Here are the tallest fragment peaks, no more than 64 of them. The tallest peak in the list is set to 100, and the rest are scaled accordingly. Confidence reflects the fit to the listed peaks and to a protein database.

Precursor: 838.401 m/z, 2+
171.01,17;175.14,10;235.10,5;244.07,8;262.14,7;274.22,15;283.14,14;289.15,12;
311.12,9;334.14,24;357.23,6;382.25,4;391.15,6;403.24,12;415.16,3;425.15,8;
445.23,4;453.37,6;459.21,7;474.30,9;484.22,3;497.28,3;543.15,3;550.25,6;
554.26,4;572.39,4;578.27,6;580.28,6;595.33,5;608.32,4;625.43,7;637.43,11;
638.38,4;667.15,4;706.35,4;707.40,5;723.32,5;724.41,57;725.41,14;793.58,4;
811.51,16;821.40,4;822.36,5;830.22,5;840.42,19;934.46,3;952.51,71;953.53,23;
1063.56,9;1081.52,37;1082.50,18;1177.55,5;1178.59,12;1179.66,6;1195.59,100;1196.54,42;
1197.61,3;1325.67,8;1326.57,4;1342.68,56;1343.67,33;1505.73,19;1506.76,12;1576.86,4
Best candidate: VAYFNELDSYAEVR (prob. 0.99)
Modified residues: none
Theoretical neutral mass: 1674.7890 Da
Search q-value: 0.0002
Stretches of unproven order: L7-S9
Peaks accounted for: 175.14 [y1]; 274.22 [y2]; 403.24 [y3]; 474.30 [y4]; 637.43 [y5]; 952.51 [y8]; 1081.52 [y9]; 1195.59 [y10]; 1342.68 [y11]; 1505.73 [y12]; 1576.86 [y13]; 171.01 [b2]; 334.14 [b3]; 595.33 [b5]; 821.40 [y7-18]; 822.36 [y7-17]; 1063.56 [y9-18]; 1177.55 [y10-18]; 1178.59 [y10-17]; 1325.67 [y11-17]; 578.27 [b5-17]; 453.37 [a4]; 724.41 [y6 or b6]; 638.38 [y5 13C]; 953.53 [y8 13C]; 1082.50 [y9 13C]; 1179.66 [y10-17 13C]; 1196.54 [y10 13C]; 1326.57 [y11-17 13C]; 1343.67 [y11 13C]; 1506.76 [y12 13C]

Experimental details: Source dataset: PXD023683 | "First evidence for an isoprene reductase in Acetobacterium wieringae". Recorded for this sample: organism: enrichment culture (Acetobacterium wieringae and Comamonas sp.); material: cells; medium: H2/bicarbonate minimal medium; treatment: isoprene; time: 10 days. The sample was digested using trypsin. Fragmentation: HCD; instrument: Orbitrap Fusion Lumos. Fragment m/z values are accurate only to about 0.5.